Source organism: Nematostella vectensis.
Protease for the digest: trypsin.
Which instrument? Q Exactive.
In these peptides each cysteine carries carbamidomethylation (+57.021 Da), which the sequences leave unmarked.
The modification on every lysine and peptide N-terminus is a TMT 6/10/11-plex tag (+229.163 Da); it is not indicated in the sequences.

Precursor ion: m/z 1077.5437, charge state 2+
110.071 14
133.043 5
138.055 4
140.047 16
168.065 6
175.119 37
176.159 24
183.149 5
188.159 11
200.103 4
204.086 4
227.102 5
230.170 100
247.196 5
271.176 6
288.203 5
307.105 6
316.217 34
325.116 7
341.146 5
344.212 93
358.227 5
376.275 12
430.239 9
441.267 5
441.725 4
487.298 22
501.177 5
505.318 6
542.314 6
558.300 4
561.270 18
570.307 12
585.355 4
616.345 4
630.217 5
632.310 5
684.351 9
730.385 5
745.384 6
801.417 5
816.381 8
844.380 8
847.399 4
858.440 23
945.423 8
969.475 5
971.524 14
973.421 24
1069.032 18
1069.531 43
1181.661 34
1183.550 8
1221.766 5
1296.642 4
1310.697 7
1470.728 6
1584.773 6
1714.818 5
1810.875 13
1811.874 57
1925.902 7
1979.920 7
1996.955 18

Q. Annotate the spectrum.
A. 175.119 [y1+ +R], 288.203 [y2+ +I], 487.298 [y4+ +AQ], 616.345 [y5+ +E], 730.385 [y7+ +GG], 801.417 [y8+ +A], 858.440 [y9+ +G], 971.524 [y10+ +L], 1181.661 [y12+ +PI], 1310.697 [y13+ +E], 1470.728 [y14+ +C], 1584.773 [y15+ +N], 1810.875 [y17+ +PE], 344.212 [b1+ +N], 441.267 [b2+ +P], 570.307 [b3+ +E], 684.351 [b4+ +N], 844.380 [b5+ +C], 973.421 [b6+ +E], 1183.550 [b8+ +PI], 1296.642 [b9+ +L], 271.176 [y2-NH3+], 316.217 [a1+], 542.314 [a3+], 816.381 [a5+], 945.423 [a6+], 1069.032 [parent-NH3++], 200.103 [int. AQ], 227.102 [int. PE], 341.146 [int. PEN], 501.177 [int. PENC], 630.217 [int. PENCE], 133.043 [imm C(cam)], 230.170 [intact tag], 1069.531 [parent-NH3++ iso1]

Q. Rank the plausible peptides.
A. NPENCEPILGAGGEAQIR
Conf.: 99%

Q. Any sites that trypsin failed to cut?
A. None present.

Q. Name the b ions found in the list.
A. b1, b2, b3, b4, b5, b6, b8 and b9.

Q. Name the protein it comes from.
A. LRRK2 ARM repeat domain-containing protein (NEMVEDRAFT_v1g244842, A7SF56), residues 411 to 428.